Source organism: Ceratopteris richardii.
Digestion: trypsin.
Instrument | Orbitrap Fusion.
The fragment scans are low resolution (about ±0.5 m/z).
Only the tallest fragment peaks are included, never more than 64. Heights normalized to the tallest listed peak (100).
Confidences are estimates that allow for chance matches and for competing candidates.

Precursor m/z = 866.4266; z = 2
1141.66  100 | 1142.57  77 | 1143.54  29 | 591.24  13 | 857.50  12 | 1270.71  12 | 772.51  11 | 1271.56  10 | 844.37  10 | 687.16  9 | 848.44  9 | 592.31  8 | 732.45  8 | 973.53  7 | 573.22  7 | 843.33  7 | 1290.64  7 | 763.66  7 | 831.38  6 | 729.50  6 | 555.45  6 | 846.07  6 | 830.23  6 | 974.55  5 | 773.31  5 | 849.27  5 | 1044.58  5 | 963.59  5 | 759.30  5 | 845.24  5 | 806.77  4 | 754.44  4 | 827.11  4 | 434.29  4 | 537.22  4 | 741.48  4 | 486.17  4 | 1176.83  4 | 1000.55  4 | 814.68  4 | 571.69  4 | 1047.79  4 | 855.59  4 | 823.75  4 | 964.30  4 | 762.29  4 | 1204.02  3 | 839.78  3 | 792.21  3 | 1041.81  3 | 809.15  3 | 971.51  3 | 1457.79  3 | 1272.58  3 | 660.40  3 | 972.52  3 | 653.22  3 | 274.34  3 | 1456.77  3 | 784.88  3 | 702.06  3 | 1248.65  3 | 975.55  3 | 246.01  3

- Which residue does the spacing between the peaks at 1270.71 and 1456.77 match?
  For a gap of 186.06, the match is tryptophan (W), with residue mass 186.08.

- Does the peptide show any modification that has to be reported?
  No, none.

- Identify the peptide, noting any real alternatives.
  STSWEPALQDLEDLK
Assignment confidence: very strong, 99%

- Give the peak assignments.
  [(434.29, "a4"), (573.22, "b5-H2O"), (591.24, "b5"), (660.40, "a6"), (732.45, "y6"), (741.48, "b7-H2O"), (759.30, "b7"), (772.51, "y13++"), (844.37, "a8"), (857.50, "precursor-H2O++"), (973.53, "y8"), (974.55, "y8 iso1"), (1000.55, "b9"), (1044.58, "y9"), (1141.66, "y10"), (1142.57, "y10 iso1"), (1270.71, "y11"), (1271.56, "y11 iso1"), (1456.77, "y12"), (1457.79, "y12 iso1")]

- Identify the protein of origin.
  oligopeptidase A (KP509_12G069900, A0A8T2TK49), residues 419 to 433.

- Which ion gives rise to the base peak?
  Peak m/z 1141.66 -> y10: the last 10 residues (PALQDLEDLK), charge 1+.